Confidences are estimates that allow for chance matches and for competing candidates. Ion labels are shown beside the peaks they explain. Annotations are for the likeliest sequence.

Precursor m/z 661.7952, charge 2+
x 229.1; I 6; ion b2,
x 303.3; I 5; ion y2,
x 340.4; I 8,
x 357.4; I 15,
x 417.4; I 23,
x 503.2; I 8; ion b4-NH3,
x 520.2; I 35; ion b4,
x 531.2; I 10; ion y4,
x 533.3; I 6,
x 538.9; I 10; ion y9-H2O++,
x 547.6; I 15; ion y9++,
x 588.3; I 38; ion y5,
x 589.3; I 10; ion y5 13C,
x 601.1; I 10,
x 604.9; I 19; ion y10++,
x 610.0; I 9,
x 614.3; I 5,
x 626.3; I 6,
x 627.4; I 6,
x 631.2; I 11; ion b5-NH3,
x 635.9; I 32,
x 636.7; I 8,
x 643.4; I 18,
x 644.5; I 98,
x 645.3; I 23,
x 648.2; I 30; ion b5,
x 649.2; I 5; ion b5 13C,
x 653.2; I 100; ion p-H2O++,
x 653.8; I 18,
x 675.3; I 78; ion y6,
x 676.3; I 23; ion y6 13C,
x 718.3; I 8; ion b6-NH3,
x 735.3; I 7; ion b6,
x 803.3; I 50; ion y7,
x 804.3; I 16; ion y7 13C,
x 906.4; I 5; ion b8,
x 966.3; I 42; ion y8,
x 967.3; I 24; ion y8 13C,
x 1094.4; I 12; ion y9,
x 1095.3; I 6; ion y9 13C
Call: NNQYQSGNNQR
P(correct): 0.99
Runners-up: none found
Modified residues: none
Chemical formula: C51H79N21O21
Precursor mass error: -0.1 ppm
Matched intensity: 67%
Protein match: TAR DNA-binding protein 43 (BEMITA_LOCUS569, A0A9N9ZYZ7)
Organism: Bemisia tabaci
Precursor neutral mass: 1321.576 Da

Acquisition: Sample: Bemisia tabaci. Recorded for this sample: material: whole adult insects; medium: cotton seedlings. The digest was prepared with trypsin. MS used: LTQ Orbitrap Velos. Fragment masses are of low resolution, good to about 0.5 m/z.